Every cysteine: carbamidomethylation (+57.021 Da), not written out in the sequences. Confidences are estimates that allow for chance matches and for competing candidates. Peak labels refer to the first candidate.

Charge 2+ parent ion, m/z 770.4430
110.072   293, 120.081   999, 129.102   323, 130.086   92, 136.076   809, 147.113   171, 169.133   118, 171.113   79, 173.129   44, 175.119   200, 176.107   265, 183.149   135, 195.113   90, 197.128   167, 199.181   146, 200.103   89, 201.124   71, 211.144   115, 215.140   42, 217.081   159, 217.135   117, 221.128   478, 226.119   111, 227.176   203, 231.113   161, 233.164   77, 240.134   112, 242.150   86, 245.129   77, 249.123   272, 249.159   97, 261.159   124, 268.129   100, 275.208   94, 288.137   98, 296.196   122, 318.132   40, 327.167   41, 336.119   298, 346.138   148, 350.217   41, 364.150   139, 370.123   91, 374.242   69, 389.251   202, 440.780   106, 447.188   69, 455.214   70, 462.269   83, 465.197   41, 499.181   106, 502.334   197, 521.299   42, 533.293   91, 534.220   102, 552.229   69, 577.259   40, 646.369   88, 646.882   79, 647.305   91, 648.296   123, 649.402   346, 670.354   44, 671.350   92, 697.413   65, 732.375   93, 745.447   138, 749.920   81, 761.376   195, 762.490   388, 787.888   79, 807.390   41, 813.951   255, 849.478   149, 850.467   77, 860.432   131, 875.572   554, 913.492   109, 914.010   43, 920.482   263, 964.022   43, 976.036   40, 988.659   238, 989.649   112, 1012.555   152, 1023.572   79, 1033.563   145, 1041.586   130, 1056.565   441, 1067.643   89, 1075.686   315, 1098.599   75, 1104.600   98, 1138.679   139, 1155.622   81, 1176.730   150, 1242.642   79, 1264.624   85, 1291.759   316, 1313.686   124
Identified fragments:
ion	m/z
immonium F	120.08
y(1)-H2O	129.10
y(1)-NH3	130.09
y(1)	147.11
a(2)	221.13
b(2)-H2O	231.11
b(2)	249.12
y(2)	275.21
int. TDT	318.13
b(3)-H2O	346.14
b(3)	364.15
int. ILF	374.24
y(3)	389.25
b(4)-H2O	447.19
b(4)	465.20
y(4)	502.33
b(5)-H2O	534.22
b(5)	552.23
b(6)-H2O	647.31
y(5)	649.40
y(6)	762.49
y(7)	875.57
y(8)	988.66
y(9)	1075.69
y(10)	1176.73
y(11)	1291.76
Best hit: FTDTSIILFLNKK
Posterior probability: 0.99
Mods: none | Formula: C73H118N16O20 | Matched intensity: 40% | Neutral mass: 1538.871 Da | Order taken from the database: F1-T2

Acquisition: The biological material was derived from Homo sapiens. The sample: run type: fraction series; strain: Hep3B; material: cells; health: hepatocellular carcinoma; method: Q Exactive, data-dependent LC-MS/MS; fraction: fraction 19. Frag. method: HCD.